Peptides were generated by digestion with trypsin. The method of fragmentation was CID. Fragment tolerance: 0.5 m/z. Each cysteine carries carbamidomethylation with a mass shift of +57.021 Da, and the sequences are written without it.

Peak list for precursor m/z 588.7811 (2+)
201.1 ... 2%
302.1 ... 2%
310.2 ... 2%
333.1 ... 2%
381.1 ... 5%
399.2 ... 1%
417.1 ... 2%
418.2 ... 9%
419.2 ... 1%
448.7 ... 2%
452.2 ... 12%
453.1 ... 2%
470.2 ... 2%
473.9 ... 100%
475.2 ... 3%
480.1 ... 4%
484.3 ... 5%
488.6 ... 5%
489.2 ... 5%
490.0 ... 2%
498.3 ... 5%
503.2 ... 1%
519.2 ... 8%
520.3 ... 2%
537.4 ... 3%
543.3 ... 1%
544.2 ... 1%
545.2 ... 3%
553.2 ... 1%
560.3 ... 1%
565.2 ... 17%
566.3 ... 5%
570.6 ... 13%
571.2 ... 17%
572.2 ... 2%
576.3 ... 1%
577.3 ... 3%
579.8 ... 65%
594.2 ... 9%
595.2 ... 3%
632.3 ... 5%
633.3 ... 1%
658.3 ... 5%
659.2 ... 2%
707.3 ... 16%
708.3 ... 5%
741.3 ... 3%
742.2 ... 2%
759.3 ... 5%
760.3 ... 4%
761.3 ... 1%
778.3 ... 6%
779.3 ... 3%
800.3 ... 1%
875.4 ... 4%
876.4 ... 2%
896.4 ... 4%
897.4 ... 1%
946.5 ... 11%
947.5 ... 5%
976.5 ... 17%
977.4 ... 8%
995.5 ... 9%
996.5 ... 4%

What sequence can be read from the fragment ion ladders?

Precursor m/z 588.7811, charge 2+, neutral mass 1175.548 Da.

y series | from C-terminus | start H2O + H+ (19.018):
y ion 418.2: +399.2 = a gap of unknown composition
y ion 519.2: +101.0 = T
y ion 632.3: +113.1 = L/I
y ion 875.4: +243.1 = a gap that fits D + K/Q, or E + N, or G + W, or R + S (order open)
y ion 976.5: +101.1 = T
Gap from the last y ion to MH+: 200.1 = a gap that fits A + E, or L/I + S, or T + V (order open)

b ions, from the N-terminus, starting at a proton (1.007):
b ion 545.2: +544.2 = a gap of unknown composition
b ion 658.3: +113.1 = L/I
b ion 759.3: +101.0 = T
b ion 896.4: +137.1 = H
b ion 995.5: +99.1 = V
Between the last b ion and the whole peptide (MH+ - H2O): 163.0 = Y

Reading, N- to C-terminus: [200.1]T[243.1]LTHVY (unresolved stretches are given as masses). I and L are not distinguished.

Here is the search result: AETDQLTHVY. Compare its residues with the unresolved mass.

200.1 Da is AE, whose residues add up to 200.080.
243.1 Da is DQ, whose residues add up to 243.086.
Peptide mass: 1175.546 Da (calculated).

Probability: 99%
Peak assignments: 418.2 is y_3; 419.2 is y_3 iso1; 519.2 is y_4; 520.3 is y_4 iso1; 545.2 is b_5; 579.8 is parent-H2O^2; 632.3 is y_5; 633.3 is y_5 iso1; 658.3 is b_6; 659.2 is b_6 iso1; 741.3 is b_7-H2O; 759.3 is b_7; 875.4 is y_7; 876.4 is y_7 iso1; 896.4 is b_8; 897.4 is b_8 iso1; 976.5 is y_8; 995.5 is b_9; 996.5 is b_9 iso1